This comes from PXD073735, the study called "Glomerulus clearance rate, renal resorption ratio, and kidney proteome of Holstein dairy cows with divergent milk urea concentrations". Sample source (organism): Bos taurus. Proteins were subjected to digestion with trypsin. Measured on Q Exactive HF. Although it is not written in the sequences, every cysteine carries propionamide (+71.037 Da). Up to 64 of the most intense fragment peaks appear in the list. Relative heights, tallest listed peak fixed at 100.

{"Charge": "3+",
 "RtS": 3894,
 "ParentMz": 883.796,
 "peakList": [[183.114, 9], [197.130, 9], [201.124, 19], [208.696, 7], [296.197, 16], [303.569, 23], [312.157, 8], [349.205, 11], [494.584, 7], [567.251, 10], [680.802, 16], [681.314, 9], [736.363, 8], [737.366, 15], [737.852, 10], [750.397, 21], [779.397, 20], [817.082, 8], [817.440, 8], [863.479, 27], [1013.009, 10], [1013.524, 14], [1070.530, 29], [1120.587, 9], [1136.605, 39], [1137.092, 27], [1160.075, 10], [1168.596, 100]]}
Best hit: ISIPVDTSNRDTM[+15.9949]LNIINSSITTK
Estimated probability: 90%
Not ruled out: none found
Elemental formula: C111H193N31O41S | Share of listed intensity explained: 58% | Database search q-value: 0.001 | Organism: Bos taurus | Order taken from the database: I1-S2, P4-V5, T7-I16, N18-I21, T22-K24
Peak identities: 183.114 [b2-18]; 197.130 [int PV]; 201.124 [b2]; 296.197 [b3-18]; 312.157 [int PVD]; 349.205 [y3]; 750.397 [y7]; 779.397 [y21^3+]; 863.479 [y8]; 1013.009 [y18^2+]; 1070.530 [y19^2+]; 1160.075 [y21-17^2+]; 1168.596 [y21^2+]